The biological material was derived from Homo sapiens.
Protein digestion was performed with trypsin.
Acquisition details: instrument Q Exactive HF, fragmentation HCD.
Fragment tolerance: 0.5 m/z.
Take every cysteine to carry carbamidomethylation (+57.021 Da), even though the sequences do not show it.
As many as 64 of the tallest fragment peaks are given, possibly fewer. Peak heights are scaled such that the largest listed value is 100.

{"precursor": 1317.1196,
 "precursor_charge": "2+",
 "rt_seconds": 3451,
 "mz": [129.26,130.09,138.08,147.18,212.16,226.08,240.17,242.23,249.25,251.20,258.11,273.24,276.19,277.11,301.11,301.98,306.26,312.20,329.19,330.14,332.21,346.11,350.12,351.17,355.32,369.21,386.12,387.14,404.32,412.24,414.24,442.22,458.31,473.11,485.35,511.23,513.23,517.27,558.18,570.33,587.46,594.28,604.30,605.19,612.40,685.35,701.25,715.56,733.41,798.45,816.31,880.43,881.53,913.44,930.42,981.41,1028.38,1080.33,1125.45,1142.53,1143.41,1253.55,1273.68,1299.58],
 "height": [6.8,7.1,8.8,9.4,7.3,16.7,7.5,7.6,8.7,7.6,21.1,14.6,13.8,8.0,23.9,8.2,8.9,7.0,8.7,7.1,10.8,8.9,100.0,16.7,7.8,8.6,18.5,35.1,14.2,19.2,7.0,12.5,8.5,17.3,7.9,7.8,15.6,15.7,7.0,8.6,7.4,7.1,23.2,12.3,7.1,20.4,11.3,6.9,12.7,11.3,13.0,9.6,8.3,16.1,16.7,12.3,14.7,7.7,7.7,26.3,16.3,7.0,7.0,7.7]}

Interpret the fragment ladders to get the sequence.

A neutral mass of 2632.225 Da follows from the precursor at m/z 1317.1196 with charge 2+.

y ladder, starting at 19.018 for water plus a proton, read from the C-terminus:
y1 147.18: +128.16 = K/Q
y2 276.19: +129.01 = E
y3 404.32: +128.13 = K/Q
y4 517.27: +112.95 = L/I
y5 604.30: +87.03 = S
y6 733.41: +129.11 = E
y7 880.43: +147.02 = F
y8 981.41: +100.98 = T
Taking the last y ion from MH+ leaves 1651.82 = a gap that this step does not resolve

Beginning at a proton (1.007), read the b ions from the N-terminus:
b(n) 350.12: +349.11 = a gap that may be W + Y (this step gives no order)
b(n) 513.23: +163.11 = Y
b(n) 570.33: +57.10 = G
b(n) 685.35: +115.02 = D
b(n) 798.45: +113.10 = L/I
b(n) 913.44: +114.99 = D
b(n) 1028.38: +114.94 = D
b(n) 1142.53: +114.15 = N

Joining the ladders at b 1142.53 and y 981.41: 510.30 = a gap that this step does not resolve

Result: <349.11>YGDLDDN<510.30>TFESL(K/Q)E(K/Q), incomplete where a mass is shown. L is written for L/I.

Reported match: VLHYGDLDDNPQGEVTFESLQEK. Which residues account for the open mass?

The gap of 349.11 is VLH, calculated 349.211.
The gap of 510.30 is PQGEV, calculated 510.244.
Peptide mass: 2632.229 Da (calculated).

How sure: firm
Fragment ions: y1-NH3 = 130.09, y1 = 147.18, y2-H2O = 258.11, y2 = 276.19, b3-H2O = 332.21, b3 = 350.12, b3+i = 351.17, y3-H2O = 386.12, y3-NH3 = 387.14, y3 = 404.32, a4 = 485.35, b4 = 513.23, y4 = 517.27, b5 = 570.33, y5 = 604.30, y5+i = 605.19, b6 = 685.35, y6 = 733.41, b7 = 798.45, y7 = 880.43, b8 = 913.44, y8 = 981.41, b9 = 1028.38, b10-NH3 = 1125.45, b10 = 1142.53, b10+i = 1143.41